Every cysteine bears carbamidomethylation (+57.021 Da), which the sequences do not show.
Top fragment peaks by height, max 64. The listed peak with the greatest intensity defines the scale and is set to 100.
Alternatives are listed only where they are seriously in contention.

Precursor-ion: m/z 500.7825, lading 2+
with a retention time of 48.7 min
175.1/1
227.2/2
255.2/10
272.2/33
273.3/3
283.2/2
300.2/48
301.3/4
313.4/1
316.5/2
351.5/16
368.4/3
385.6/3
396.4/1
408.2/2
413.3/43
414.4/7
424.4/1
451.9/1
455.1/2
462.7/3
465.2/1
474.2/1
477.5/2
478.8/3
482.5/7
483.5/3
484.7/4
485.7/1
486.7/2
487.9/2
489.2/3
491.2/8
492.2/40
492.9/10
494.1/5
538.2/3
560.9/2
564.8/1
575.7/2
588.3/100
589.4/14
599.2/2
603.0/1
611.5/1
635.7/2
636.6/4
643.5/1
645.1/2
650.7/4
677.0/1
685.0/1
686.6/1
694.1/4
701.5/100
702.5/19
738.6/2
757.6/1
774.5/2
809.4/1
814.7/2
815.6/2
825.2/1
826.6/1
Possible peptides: {"WILPSSAAR": 0.99}
Modifications: none; Calculated monoisotopic mass: 999.5502 Da; Error: +0.3 ppm; Explained intensity: 75%; Cleavages seen: 3 of 8; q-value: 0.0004; Species: Mus musculus; Measured neutral mass: 999.550 Da; Order taken from the database: P4-R9
Fragment ions:
- y_6, 588.3
- y_7, 701.5
- y_7^2, 351.5
- y_8, 814.7
- b_2, 300.2
- b_3, 413.3
- a_2, 272.2
- prec-H2O^2, 492.2
- b_3 iso1, 414.4
- y_6 iso1, 589.4
- y_7 iso1, 702.5

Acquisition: The sample material stems from Mus musculus. Part of a tissue atlas of mouse protein expression and phosphorylation across nine tissues. These runs hold brain protein expression profiled by GeLC-MS, with 12 gel slices, and testis phosphoproteome profiled by SCX fractionation and IMAC enrichment, with 12 fractions each injected twice. Enzyme used for proteolysis: trypsin. MS instrument: LTQ Orbitrap | fragmentation: CID. Fragment m/z values are accurate only to about 0.5.